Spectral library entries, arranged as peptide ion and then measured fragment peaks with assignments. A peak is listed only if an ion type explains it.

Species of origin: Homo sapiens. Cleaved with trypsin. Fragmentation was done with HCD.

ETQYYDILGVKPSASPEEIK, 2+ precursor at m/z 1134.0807
957.489 (100) = y9
341.146 (67) = b3-H2O
1241.675 (56) = y12
1354.761 (42) = y13
359.156 (39) = b3
615.335 (38) = y5
1085.586 (38) = y10
129.102 (30) = y1-H2O
504.209 (28) = b4-H2O
147.113 (28) = y1
442.160 (27) = internal YYD
522.219 (25) = b4
1582.875 (20) = y15
356.146 (19) = internal PEE
702.368 (18) = y6
939.478 (18) = y9-H2O
800.305 (18) = b6
260.197 (18) = y2
136.076 (17) = Y immonium
667.271 (14) = b5-H2O
782.302 (14) = b6-H2O
213.087 (13) = b2-H2O
130.087 (13) = y1-NH3
230.114 (13) = internal TQ
292.130 (12) = internal QY
Match confidence: firm, 99%

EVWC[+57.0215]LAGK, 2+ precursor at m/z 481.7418
159.091 (100) = W immonium
201.123 (82) = a2
548.285 (58) = y5
734.364 (52) = y6
275.171 (49) = y3
388.255 (40) = y4
204.134 (40) = y2
147.113 (39) = y1
129.102 (34) = y1-H2O
102.055 (31) = a1
359.173 (26) = y6-NH3++
130.086 (26) = y1-NH3
347.117 (20) = internal WC[+57.0215]
345.158 (14) = internal C[+57.0215]LA
397.186 (12) = b3-H2O
460.200 (11) = internal WC[+57.0215]L
242.149 (11) = internal LAG
133.043 (11) = C(cam) immonium
211.108 (10) = b2-H2O
274.122 (9) = internal C[+57.0215]L
186.124 (8) = y2-H2O
Match confidence: firm, 99%

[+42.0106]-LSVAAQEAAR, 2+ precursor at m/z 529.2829
716.369 (100) = y7
815.433 (72) = y8
128.107 (58) = a1
645.334 (49) = y6
902.467 (46) = y9
225.124 (43) = b2-H2O
243.134 (34) = b2
215.139 (32) = a2
324.191 (24) = b3-H2O
175.119 (17) = y1
574.304 (12) = y5
446.238 (10) = y4
101.071 (8) = Q immonium
102.055 (7) = E immonium
342.205 (6) = b3
317.196 (6) = y3
Match confidence: firm, 99%